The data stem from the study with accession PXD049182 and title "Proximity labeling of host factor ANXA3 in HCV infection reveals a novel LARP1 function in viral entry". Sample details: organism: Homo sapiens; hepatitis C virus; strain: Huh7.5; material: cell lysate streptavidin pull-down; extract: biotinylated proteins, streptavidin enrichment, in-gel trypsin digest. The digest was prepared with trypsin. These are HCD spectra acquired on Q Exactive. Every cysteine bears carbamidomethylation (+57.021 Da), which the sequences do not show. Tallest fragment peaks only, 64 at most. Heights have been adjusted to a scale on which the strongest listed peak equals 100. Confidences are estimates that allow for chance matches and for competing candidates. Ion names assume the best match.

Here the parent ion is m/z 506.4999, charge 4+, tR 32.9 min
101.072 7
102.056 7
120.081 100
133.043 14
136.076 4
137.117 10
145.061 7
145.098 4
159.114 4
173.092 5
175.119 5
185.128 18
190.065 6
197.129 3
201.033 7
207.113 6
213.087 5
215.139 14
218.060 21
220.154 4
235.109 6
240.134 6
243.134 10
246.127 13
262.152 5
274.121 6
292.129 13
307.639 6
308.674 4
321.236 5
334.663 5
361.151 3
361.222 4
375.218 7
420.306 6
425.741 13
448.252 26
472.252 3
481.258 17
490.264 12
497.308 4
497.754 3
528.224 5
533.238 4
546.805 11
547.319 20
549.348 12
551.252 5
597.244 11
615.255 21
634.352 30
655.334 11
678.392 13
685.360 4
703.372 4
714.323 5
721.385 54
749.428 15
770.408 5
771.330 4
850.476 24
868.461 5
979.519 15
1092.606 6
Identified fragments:
y1 185.128
y2 321.236
y3 420.306
y4 549.348
y5 678.392
y6 749.428
y6^2 375.218
y7 850.476
y7^2 425.741
y8 979.519
y8^2 490.264
y9 1092.606
y9^2 546.805
y11^2 655.334
b4 528.224
b5 615.255
b6 714.323
y8-H2O^2 481.258
b2-CH4SO 220.154
b5-CH4SO 551.252
b5-H2O 597.244
immonium E 102.056
immonium C(cam) 133.043
Proposed peptide: K[Label:13C(6)15N(2)]M[Oxidation]EDSVGCLETAEEVK[Label:13C(6)15N(2)]R[Label:13C(6)15N(4)] (prob. 0.99)
Calculated monoisotopic mass: 2021.9608 Da; Matched intensity: 36%; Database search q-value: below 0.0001; Order taken from the database: K1-D4, G7-C8